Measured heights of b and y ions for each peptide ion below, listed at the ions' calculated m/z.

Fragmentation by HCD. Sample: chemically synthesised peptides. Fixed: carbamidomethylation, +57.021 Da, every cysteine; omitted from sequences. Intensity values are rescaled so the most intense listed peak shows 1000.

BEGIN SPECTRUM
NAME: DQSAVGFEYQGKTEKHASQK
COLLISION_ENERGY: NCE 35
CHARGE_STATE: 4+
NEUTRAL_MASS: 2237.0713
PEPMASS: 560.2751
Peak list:
147.113 590 "y1+"
244.093 637 "b2+"
275.171 64 "y2+"
285.653 114 "y5++"
331.125 151 "b3+"
362.203 216 "y3+"
433.241 226 "y4+"
528.793 85 "y9++"
557.304 275 "y10++"
560.950 228 "y14+++"
570.299 271 "y5+"
579.957 208 "y15+++"
612.979 109 "y16+++"
621.333 210 "y11++"
698.394 185 "y6+"
702.865 609 "y12++"
767.386 465 "y13++"
827.437 99 "y7+"
840.921 221 "y14++"
869.431 1000 "y15++"
918.966 267 "y16++"
928.485 153 "y8+"
982.461 63 "b18++"
1113.601 216 "y10+"
END SPECTRUM

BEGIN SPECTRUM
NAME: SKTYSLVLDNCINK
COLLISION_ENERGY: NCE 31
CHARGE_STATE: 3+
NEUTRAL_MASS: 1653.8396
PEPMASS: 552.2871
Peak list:
147.113 207 "y1+"
216.134 65 "b2+"
261.156 307 "y2+"
374.240 108 "y3+"
438.716 50 "y7++"
504.274 435 "b9++"
534.270 170 "y4+"
567.277 175 "b5+"
648.313 417 "y5+"
680.361 743 "b6+"
763.340 1000 "y6+"
779.430 381 "b7+"
876.424 879 "y7+"
975.493 122 "y8+"
1007.541 996 "b9+"
END SPECTRUM

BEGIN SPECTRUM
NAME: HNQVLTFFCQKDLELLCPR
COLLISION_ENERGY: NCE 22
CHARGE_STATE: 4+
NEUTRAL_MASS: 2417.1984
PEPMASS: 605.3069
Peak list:
175.119 74 "y1+"
272.172 141 "y2+"
273.147 88 "y4++"
296.664 61 "b5++"
329.689 147 "y5++"
347.188 162 "b6++"
432.202 687 "y3+"
479.236 263 "b4+"
506.910 53 "b12+++"
526.930 98 "y12+++"
545.286 773 "y4+"
575.953 87 "y13+++"
587.619 162 "b14+++"
592.320 287 "b5+"
658.370 453 "y5+"
693.368 145 "b6+"
716.352 474 "b17+++"
716.358 474 "y11++"
759.862 415 "b12++"
787.413 153 "y6+"
789.892 536 "y12++"
816.404 285 "b13++"
840.436 185 "b7+"
863.426 348 "y13++"
880.925 1000 "b14++"
913.950 357 "y14++"
937.467 330 "b15++"
987.505 129 "b8+"
994.009 77 "b16++"
END SPECTRUM

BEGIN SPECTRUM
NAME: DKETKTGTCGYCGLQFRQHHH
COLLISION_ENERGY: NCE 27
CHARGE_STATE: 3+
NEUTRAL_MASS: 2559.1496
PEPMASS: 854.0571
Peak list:
156.077 930 "y1+"
244.129 123 "b2+"
293.136 182 "y2+"
373.172 269 "b3+"
430.195 46 "y3+"
474.219 190 "b4+"
602.314 267 "b5+"
660.312 56 "y10++"
703.362 115 "b6+"
714.354 30 "y5+"
770.355 110 "y12++"
786.345 34 "b14++"
850.370 138 "y13++"
850.374 138 "b15++"
861.423 93 "y6+"
861.431 93 "b8+"
900.894 113 "y14++"
929.405 504 "y15++"
979.928 1000 "y16++"
989.481 44 "y7+"
1043.976 310 "y17++"
1065.988 61 "b18++"
1094.500 477 "y18++"
1134.518 405 "b19++"
1159.021 171 "y19++"
1203.047 489 "b20++"
END SPECTRUM

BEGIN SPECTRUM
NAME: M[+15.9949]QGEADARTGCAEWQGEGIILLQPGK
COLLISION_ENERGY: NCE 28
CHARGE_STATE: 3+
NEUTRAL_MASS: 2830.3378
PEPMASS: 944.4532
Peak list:
147.113 91 "y1+"
204.134 82 "y2+"
276.101 310 "b2+"
301.187 1000 "y3+"
333.123 55 "b3+"
429.246 145 "y4+"
462.165 97 "b4+"
542.330 100 "y5+"
597.237 47 "b11++"
632.756 33 "b12++"
648.229 53 "b6+"
655.414 186 "y6+"
697.277 272 "b13++"
768.498 265 "y7+"
790.317 100 "b14++"
854.346 174 "b15++"
882.857 56 "b16++"
938.603 224 "y9+"
975.889 129 "b18++"
1032.431 63 "b19++"
1088.973 80 "b20++"
1092.565 139 "y20++"
1124.667 452 "y11+"
1150.079 101 "y21++"
1252.726 127 "y12+"
1278.629 196 "y24++"
1393.547 146 "b13+"
1438.805 70 "y13+"
END SPECTRUM

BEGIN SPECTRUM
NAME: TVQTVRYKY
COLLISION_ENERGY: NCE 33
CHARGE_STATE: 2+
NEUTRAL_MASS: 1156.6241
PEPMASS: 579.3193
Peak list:
182.081 71 "y1+"
201.123 278 "b2+"
310.176 55 "y2+"
329.182 70 "b3+"
415.232 7 "y6++"
430.230 17 "b4+"
473.239 18 "y3+"
479.261 195 "y7++"
488.782 11 "b8++"
528.795 67 "y8++"
529.298 24 "b5+"
629.341 95 "y4+"
685.399 53 "b6+"
728.409 152 "y5+"
829.457 533 "y6+"
848.462 29 "b7+"
957.515 1000 "y7+"
976.557 40 "b8+"
1056.584 23 "y8+"
END SPECTRUM

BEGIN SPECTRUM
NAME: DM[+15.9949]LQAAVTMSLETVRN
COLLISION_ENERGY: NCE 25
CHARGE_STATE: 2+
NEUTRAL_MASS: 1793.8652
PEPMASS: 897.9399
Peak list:
133.061 245 "y1+"
263.070 604 "b2+"
289.162 307 "y2+"
376.154 336 "b3+"
489.278 159 "y4+"
504.212 310 "b4+"
575.249 421 "b5+"
618.321 159 "y5+"
646.286 357 "b6+"
731.405 261 "y6+"
745.355 325 "b7+"
818.437 259 "y7+"
949.477 245 "y8+"
1050.525 1000 "y9+"
1149.593 384 "y10+"
1220.630 427 "y11+"
1291.667 457 "y12+"
END SPECTRUM

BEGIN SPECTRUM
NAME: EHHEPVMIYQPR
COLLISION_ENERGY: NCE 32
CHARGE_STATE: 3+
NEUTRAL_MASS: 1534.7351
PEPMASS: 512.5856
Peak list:
136.589 2 "y2++"
175.119 64 "y1+"
267.109 177 "b2+"
272.172 240 "y2+"
282.150 34 "y4++"
315.635 191 "b5++"
338.692 13 "y5++"
365.169 161 "b6++"
400.230 194 "y3+"
404.168 135 "b3+"
404.213 6 "y6++"
430.690 97 "b7++"
487.232 45 "b8++"
502.273 8 "y8++"
533.210 309 "b4+"
563.294 1000 "y4+"
630.263 68 "b5+"
635.324 5 "y10++"
676.378 597 "y5+"
729.331 221 "b6+"
807.418 482 "y6+"
860.372 128 "b7+"
906.487 23 "y7+"
973.456 28 "b8+"
1003.539 15 "y8+"
1136.519 5 "b9+"
END SPECTRUM